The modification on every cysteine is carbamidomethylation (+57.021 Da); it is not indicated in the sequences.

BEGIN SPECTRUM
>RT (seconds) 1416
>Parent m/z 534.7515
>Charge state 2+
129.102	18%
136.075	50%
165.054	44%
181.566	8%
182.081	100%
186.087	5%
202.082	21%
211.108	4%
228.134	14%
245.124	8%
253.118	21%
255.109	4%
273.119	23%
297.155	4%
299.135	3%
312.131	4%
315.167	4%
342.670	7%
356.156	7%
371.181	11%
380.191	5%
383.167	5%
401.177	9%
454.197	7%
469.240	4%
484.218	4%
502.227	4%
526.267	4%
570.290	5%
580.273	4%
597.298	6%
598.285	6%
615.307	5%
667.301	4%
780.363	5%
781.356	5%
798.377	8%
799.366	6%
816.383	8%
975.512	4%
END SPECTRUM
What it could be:
  LNSTAGASGGAY (0.90)
Mods: none
Monoisotopic mass: 1067.4884 Da
Error: +0.1 ppm
Matched intensity: 62%
Backbone bonds with an ion: 5 of 11
Residues the ladder does not order: L1-N2, T4-A7, S8-G10
Assigned peaks: 136.075 = immonium Y; 182.081 = y1; 186.087 = int(GGA); 202.082 = int(NS); 211.108 = b2-NH3; 228.134 = b2; 253.118 = y2; 273.119 = int(GASG); 297.155 = b3-H2O; 315.167 = b3; 454.197 = y5; 469.240 = b5-H2O; 597.298 = b7-H2O; 598.285 = b7-NH3; 615.307 = b7; 798.377 = b10-H2O; 816.383 = b10

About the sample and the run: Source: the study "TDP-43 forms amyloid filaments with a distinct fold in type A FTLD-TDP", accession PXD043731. The sample was prepared from Homo sapiens. The study determines cryo-EM structures of assembled TDP-43 filaments from prefrontal cortex of individuals with type A FTLD-TDP. Mass spectrometry of the sarkosyl-insoluble, pronase-treated filament fraction was used to identify post-translational modifications of assembled TDP-43. The two runs are STAGE-tip fractions of chymotryptic digests; there is no control group. The sample was digested using chymotrypsin. Fragmentation: HCD; instrument: Orbitrap Eclipse.